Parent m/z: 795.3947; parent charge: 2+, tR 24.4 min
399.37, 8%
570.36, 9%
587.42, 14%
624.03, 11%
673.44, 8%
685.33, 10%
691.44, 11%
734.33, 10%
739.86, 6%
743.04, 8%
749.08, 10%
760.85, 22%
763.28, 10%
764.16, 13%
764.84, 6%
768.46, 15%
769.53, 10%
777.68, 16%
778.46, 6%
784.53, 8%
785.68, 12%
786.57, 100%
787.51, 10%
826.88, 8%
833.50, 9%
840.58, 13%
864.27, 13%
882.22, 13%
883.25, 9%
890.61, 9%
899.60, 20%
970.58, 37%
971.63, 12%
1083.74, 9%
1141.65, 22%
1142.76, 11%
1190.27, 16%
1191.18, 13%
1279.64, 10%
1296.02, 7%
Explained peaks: 570.36 y5 | 624.03 y11^2 | 673.44 b6-18 | 685.33 y6 | 691.44 b6 | 768.46 y7-18 | 899.60 y8 | 970.58 y9 | 971.63 y9 iso1 | 1083.74 y10
Candidates, best first: {"EVDYIALTDHNTAK": "99%"}
Elemental formula: C69H108N18O25; Mass error: +1.0 ppm; Backbone bonds with an ion: 6 of 13; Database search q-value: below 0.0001; Observed mass: 1588.775 Da; Order not fixed by the main ion series: E1-D3, L7-T8, H10-K14

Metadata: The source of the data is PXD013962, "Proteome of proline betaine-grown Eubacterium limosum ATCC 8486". Derived from Eubacterium limosum. Conditions of this sample: strain: ATCC 8486; material: cells; medium: defined medium with 50 mM proline betaine; treatment: growth substrate proline betaine. Cleaved with trypsin. Measured on Orbitrap Fusion. MS2 resolution: low (0.5 m/z tolerance).